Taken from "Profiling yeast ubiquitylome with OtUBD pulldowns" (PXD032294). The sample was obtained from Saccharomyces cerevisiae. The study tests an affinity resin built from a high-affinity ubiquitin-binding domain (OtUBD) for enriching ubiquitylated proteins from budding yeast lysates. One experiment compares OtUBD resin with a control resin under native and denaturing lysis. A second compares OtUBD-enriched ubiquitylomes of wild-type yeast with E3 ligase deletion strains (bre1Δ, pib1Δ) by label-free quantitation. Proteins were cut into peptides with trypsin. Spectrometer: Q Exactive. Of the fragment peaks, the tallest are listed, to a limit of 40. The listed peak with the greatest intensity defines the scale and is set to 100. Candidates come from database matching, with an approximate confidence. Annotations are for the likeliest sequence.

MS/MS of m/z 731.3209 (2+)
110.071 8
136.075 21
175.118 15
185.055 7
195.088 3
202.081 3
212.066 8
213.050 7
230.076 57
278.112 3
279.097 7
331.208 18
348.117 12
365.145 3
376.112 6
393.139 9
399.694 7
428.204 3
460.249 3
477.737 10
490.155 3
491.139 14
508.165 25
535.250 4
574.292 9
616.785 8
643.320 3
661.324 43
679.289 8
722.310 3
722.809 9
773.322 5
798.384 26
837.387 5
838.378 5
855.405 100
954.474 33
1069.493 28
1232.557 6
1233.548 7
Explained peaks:
175.118	y(1)
331.208	y(3)
460.249	y(4)
574.292	y(5)
661.324	y(6)
798.384	y(7)
399.694	y(7)^2+
855.405	y(8)
428.204	y(8)^2+
954.474	y(9)
477.737	y(9)^2+
1069.493	y(10)
535.250	y(10)^2+
1232.557	y(11)
616.785	y(11)^2+
230.076	b(2)
393.139	b(3)
508.165	b(4)
643.320	y(6)-H2O
837.387	y(8)-H2O
838.378	y(8)-NH3
212.066	b(2)-H2O
213.050	b(2)-NH3
376.112	b(3)-NH3
490.155	b(4)-H2O
491.139	b(4)-NH3
202.081	a(2)
365.145	a(3)
722.310	prec-H2O^2+
722.809	prec-NH3^2+
195.088	internal-GH
278.112	internal-NY
279.097	internal-YD
110.071	H immonium
136.075	Y immonium
Potential peptides:
#1 DNYDVGHSNEGVR - very high
Modified residues: none
Calculated mass: 1460.6280 Da
Cleavages seen: 10 of 12
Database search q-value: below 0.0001
From protein: Protein PAL1 (PAL1, Q05518)
Species: Saccharomyces cerevisiae
Stretches of unproven order: D1-N2, G11-V12